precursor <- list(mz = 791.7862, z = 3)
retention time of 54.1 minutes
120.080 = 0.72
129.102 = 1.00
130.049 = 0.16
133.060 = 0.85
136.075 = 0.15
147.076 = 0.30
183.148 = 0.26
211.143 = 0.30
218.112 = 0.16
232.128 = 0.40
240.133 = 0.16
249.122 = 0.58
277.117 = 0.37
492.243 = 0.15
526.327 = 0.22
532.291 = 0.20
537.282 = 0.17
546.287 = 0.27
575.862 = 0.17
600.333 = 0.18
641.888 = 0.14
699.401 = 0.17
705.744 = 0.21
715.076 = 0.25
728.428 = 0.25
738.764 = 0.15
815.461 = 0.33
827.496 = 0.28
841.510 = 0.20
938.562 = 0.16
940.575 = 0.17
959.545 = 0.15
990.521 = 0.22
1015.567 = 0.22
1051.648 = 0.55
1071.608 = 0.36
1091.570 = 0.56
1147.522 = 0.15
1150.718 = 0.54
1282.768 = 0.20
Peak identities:
* 133.060 = y1
* 232.128 = y2
* 959.545 = y9
* 1282.768 = y12
* 641.888 = y12(2+)
* 277.117 = b2
* 492.243 = b4
* 990.521 = b8
* 1091.570 = b9
* 546.287 = b9(2+)
* 1071.608 = b19(2+)
* 537.282 = b9-H2O(2+)
* 249.122 = a2
* 183.148 = int. PL-CO
* 211.143 = int. PL
* 120.080 = imm. F
Best candidate: FEKSKEQLTPLIKKAGTELVN - 90%
PTMs: none; Elemental formula: C107H181N27O33; Error: +2.2 ppm; Share of listed intensity explained: 47%; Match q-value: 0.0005; Source protein: Apolipoprotein A-II (APOA2, P02652); Protein positions: 65-85; Protein's organism: Homo sapiens; Measured neutral mass: 2372.337 Da; Order not fixed by the main ion series: F1-E2, K3-S4, K5-L8, P10-I12, K13-L19

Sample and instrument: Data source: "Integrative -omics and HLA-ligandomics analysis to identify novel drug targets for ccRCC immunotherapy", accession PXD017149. The origin of the sample is Homo sapiens. Sample details: material: tumor tissue; clinical group: clear cell renal cell carcinoma; extract: HLA class II peptides (Tü39 and L243 immunoprecipitation). No protease step here; the peptides were measured undigested. Acquisition: HCD on LTQ Orbitrap.